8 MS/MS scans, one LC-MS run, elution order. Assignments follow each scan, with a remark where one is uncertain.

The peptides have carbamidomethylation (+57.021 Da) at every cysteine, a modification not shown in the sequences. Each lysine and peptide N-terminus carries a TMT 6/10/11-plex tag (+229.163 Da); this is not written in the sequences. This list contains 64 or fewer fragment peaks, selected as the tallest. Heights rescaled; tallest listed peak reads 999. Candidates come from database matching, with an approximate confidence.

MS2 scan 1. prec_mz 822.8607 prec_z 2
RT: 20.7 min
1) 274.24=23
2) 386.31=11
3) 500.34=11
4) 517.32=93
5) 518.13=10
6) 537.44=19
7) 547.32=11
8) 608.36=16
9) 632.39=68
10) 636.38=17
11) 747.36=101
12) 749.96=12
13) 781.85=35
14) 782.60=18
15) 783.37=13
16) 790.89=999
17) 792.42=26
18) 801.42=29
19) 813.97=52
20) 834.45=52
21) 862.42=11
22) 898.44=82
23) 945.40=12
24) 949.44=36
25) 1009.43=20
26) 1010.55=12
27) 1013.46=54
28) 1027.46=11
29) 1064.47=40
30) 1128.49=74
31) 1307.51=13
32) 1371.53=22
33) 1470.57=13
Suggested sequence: unidentified
Precursor neutral mass: 1643.707 Da

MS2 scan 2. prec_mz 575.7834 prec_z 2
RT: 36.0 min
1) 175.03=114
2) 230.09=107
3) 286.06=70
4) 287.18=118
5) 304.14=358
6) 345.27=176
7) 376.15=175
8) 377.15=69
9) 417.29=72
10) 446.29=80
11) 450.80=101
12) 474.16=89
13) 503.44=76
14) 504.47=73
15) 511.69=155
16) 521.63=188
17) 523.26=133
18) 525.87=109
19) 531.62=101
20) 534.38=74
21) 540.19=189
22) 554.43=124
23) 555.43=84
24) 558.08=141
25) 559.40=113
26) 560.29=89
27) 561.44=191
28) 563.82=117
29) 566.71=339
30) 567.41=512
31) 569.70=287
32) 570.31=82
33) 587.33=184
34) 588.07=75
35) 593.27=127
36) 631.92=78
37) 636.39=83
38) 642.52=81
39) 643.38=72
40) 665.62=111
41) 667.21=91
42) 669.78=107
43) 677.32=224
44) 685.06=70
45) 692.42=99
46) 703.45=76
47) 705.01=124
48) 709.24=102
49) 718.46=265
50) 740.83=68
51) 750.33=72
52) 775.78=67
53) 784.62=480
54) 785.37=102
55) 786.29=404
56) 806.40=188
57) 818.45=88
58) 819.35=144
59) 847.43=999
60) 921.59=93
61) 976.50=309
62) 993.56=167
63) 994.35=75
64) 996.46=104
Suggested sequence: DELMEER
Probability correct: 0.85
Modified residues: only the fixed ones
Elemental formula: C44[13C]4H80N11[15N]O18S
Source protein: Protein FAM135A (FAM135A, Q9P2D6)
Location: 1120-1126
Precursor neutral mass: 1149.552 Da
Order taken from the database: none
Matched peaks: 847.43 b5, 304.14 y2, 566.71 precursor-H2O++, 976.50 b6, 718.46 b4, 677.32 y5, 806.40 y6, 587.33 b3, 345.27 b1, 287.18 y2-NH3, 175.03 y1, 559.40 a3, 474.16 b2, 446.29 a2

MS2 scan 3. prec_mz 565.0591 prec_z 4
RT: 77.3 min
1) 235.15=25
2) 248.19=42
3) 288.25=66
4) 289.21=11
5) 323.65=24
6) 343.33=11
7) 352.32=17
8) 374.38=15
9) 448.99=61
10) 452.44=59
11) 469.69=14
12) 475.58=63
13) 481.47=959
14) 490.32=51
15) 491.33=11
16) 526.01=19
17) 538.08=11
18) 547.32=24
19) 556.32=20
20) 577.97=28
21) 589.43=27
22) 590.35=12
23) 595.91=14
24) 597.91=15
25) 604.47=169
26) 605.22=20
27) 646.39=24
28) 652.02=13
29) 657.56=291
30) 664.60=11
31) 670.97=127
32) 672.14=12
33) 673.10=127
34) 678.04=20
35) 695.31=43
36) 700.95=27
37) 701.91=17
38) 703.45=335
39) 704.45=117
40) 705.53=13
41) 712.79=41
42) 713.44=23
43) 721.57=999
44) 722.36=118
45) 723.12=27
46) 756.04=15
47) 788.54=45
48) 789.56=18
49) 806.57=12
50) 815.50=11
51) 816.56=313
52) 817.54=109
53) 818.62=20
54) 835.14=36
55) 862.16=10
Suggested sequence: none found
Precursor neutral mass: 2256.207 Da

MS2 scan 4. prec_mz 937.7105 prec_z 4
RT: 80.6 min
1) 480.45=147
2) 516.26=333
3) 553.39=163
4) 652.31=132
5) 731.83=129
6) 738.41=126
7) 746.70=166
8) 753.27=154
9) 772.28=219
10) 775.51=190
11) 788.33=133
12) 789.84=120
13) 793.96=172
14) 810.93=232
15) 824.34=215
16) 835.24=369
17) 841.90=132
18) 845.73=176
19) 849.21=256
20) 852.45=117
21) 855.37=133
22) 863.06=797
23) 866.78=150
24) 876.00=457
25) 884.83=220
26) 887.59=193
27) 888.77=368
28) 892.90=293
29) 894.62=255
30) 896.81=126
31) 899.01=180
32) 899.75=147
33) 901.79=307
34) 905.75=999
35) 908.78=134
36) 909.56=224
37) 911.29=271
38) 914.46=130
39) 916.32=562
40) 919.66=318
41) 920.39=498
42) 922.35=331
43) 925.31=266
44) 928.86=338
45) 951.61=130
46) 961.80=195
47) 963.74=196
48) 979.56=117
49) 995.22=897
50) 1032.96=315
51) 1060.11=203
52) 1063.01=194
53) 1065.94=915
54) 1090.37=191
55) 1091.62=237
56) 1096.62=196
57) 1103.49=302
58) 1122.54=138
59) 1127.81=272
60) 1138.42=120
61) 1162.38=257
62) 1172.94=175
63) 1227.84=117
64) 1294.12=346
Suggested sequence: no peptide assigned
Precursor neutral mass: 3746.813 Da

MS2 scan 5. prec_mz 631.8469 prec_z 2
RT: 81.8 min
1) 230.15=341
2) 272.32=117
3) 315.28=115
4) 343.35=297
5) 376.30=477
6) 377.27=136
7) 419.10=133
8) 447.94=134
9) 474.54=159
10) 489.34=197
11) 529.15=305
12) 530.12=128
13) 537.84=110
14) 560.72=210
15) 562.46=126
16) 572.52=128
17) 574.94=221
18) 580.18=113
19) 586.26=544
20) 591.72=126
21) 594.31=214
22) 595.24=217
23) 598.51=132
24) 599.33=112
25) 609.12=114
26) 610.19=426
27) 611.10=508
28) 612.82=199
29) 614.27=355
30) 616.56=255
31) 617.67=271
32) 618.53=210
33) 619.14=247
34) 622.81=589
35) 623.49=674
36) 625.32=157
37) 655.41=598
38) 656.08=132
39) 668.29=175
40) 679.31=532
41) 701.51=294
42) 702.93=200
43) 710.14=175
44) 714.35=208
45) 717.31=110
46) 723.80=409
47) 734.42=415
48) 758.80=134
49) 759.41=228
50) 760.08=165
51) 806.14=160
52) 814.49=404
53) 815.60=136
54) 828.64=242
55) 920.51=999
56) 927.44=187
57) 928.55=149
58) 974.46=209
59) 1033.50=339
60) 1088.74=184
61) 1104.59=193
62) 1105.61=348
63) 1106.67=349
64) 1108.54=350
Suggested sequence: LWTAICNR
Probability correct: 0.80
Precursor neutral mass: 1261.679 Da
Matched peaks: 920.51 y7, 622.81 precursor-H2O++, 734.42 y6, 814.49 b5, 343.35 b1, 701.51 b4, 974.46 b6, 1088.74 b7, 815.60 b5 isotope, 562.46 y4, 315.28 a1

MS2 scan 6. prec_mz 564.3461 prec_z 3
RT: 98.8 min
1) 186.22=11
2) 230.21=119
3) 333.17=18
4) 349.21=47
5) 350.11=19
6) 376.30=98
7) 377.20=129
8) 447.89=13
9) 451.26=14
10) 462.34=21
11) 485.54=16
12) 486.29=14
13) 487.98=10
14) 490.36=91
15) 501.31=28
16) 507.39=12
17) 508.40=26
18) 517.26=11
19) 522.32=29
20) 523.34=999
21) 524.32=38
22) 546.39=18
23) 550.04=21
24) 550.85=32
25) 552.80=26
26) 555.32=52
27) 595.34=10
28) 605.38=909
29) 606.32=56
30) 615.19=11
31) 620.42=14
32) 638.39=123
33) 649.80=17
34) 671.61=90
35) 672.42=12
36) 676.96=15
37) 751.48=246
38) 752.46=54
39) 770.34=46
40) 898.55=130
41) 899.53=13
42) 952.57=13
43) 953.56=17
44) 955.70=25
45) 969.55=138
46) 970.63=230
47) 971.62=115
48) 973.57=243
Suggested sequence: no peptide assigned
Precursor neutral mass: 1690.016 Da

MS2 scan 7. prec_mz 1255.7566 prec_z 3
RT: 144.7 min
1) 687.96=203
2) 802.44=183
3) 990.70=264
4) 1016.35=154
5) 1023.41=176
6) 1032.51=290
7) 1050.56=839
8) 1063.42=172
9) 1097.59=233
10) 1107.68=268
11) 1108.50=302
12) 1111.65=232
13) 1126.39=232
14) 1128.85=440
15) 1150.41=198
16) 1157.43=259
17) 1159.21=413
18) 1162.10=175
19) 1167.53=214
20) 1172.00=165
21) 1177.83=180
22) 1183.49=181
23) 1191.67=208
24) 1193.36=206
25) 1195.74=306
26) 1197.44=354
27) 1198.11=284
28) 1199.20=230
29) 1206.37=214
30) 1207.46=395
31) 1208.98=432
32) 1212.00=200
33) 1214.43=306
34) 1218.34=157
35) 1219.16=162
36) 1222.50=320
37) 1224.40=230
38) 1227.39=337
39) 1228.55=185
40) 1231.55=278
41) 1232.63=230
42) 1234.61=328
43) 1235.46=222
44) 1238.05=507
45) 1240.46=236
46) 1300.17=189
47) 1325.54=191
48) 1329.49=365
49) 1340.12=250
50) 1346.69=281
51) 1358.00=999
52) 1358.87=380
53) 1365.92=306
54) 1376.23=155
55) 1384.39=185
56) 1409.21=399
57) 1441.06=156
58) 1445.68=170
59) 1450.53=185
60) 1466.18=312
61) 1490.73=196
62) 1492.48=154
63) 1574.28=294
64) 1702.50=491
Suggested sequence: unassigned
Precursor neutral mass: 3764.248 Da

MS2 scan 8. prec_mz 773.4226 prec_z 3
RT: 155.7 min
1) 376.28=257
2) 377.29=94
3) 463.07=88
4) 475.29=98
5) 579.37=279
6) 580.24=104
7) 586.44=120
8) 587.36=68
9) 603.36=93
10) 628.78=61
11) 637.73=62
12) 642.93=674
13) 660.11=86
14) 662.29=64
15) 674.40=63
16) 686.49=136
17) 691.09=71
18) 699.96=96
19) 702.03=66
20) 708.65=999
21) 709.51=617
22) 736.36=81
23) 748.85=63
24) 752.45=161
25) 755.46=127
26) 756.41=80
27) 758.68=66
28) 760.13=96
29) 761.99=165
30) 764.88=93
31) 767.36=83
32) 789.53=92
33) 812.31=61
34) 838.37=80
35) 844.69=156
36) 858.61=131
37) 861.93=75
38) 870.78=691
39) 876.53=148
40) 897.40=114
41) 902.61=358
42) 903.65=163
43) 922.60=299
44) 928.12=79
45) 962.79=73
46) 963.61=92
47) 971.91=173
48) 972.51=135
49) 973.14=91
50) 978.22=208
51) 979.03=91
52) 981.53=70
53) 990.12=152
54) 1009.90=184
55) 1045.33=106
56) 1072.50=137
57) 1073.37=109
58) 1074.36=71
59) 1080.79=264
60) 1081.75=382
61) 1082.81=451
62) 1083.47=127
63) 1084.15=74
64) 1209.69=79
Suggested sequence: no peptide assigned
Precursor neutral mass: 2317.246 Da

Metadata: Taxonomy: Homo sapiens. Recorded for this sample: fraction: 2. The protease here was trypsin. Tandem mass spectra were obtained on Orbitrap Fusion Lumos by means of CID fragmentation. Low-resolution MS/MS; allow 0.5 m/z on fragment masses.